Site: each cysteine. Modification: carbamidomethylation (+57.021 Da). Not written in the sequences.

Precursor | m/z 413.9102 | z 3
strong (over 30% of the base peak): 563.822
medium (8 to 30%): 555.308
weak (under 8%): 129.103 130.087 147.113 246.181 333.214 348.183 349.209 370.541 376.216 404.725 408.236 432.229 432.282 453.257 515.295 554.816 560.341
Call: IPRAQNQVSVK
Reliability: secure, 99%
Explained intensity: 95% | Residues whose order the peaks leave open: R3-N6
Assigned peaks: 563.82 [y10 2+], 555.31 [y10-NH3 2+], 333.21 [y3], 376.22 [y10 3+], 432.28 [y4], 515.30 [y9 2+], 147.11 [y1], 408.24 [p-NH3 3+], 129.10 [y1-H2O], 554.82 [y10-H2O 2+], 246.18 [y2], 560.34 [y5], 130.09 [y1-NH3], 404.73 [b7 2+], 453.26 [internal PRAQ]

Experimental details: Recorded for this sample: run type: standard. Peptide fragmentation: HCD. Material: synthetic peptides.